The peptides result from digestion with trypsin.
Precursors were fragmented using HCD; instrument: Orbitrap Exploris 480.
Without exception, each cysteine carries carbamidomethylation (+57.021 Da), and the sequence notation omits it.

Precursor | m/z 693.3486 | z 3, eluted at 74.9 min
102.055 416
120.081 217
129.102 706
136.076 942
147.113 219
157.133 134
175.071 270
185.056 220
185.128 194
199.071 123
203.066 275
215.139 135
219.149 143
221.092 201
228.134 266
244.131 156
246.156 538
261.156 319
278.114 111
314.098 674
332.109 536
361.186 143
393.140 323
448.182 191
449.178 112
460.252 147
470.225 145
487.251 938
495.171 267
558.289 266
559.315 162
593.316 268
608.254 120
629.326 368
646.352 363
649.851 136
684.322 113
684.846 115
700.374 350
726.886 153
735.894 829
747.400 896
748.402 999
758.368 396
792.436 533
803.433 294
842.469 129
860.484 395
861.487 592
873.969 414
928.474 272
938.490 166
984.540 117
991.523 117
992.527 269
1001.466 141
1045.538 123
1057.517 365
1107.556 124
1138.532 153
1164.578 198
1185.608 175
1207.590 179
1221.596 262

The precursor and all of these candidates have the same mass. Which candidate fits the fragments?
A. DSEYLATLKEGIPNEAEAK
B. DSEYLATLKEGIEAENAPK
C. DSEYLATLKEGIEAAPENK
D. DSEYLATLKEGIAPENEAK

Answer: C

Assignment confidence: 0.99
Peak identities:
147.113,y1
261.156,y2
487.251,y4
244.131,y4++
558.289,y5
629.326,y6
758.368,y7
928.474,y9
1057.517,y10
1185.608,y11
649.851,y12++
700.374,y13++
735.894,y14++
792.436,y15++
873.969,y16++
938.490,y17++
203.066,b2
332.109,b3
495.171,b4
608.254,b5
1207.590,b11
129.102,y1-H2O
470.225,y4-NH3
726.886,y14-H2O++
185.056,b2-H2O
314.098,b3-H2O
175.071,a2
157.133,internal LA-CO
185.128,internal LA
215.139,internal TL
102.055,imm E
136.076,imm Y
Looks chimeric with: YGGDMLTSVVDAR/2 at m/z 692.33, with b2 221.092, y2 246.156, b3 278.114, b4 393.140, y4 460.252, y6 646.352, y7 747.400, y8 860.484, y9 991.523